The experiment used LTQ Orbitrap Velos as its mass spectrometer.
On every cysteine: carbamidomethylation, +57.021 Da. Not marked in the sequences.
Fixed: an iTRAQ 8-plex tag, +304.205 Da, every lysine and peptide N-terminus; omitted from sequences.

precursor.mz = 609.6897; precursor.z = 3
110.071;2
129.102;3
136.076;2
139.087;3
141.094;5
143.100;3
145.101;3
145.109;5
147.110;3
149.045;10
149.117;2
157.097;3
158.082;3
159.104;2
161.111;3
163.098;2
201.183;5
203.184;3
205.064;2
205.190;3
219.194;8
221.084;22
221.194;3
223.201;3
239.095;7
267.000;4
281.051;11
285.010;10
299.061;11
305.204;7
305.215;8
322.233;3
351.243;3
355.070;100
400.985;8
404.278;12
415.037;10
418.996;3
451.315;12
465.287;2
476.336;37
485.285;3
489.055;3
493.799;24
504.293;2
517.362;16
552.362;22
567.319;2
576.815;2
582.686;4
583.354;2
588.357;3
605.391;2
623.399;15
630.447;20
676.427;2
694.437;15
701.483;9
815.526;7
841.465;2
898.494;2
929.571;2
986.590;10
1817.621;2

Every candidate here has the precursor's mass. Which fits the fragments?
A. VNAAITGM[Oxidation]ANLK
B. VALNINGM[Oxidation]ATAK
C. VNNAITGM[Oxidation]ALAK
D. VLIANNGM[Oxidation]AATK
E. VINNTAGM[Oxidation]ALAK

It's D: VLIANNGM[Oxidation]AATK.

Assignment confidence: 0.99
Peak labels: cleaved tag = 305.215, b1+ = 404.278, y1+ = 451.315, b2+ = 517.362, y2+ = 552.362, precursor-CH4SO+++ = 588.357, y3-H2O+ = 605.391, y3+ = 623.399, b3+ = 630.447, y4-H2O+ = 676.427, y4+ = 694.437, b4+ = 701.483, b5+ = 815.526, y5+ = 841.465, y6+ = 898.494, b6+ = 929.571, b7+ = 986.590